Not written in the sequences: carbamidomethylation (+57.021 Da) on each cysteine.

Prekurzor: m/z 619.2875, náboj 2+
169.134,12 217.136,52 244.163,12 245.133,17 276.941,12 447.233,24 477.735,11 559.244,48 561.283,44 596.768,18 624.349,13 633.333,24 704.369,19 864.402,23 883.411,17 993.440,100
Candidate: IMECASVSNAR - confident
Modifications: only the fixed ones
Formula: C48H84N16O18S2
Share of listed intensity explained: 58%
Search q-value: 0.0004
Measured neutral mass: 1236.560 Da
Residues the ladder does not order: I1-M2, S6-V7, S8-R11
Identified fragments:
217.136: a2
245.133: b2
447.233: y4
633.333: y6
704.369: y7
864.402: y8
993.440: y9

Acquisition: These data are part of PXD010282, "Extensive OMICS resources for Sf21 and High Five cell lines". Organisms in this study: Spodoptera frugiperda and Trichoplusia ni. Conditions of this sample: strain: High Five; material: cells; extract: tryptic peptides, high pH reversed-phase prefractionated; method: MaxQuant Andromeda peak list, HCD FTMS. Digestion was done with trypsin. Where isotope peaks gave a fragment's charge, it was converted to its singly charged m/z.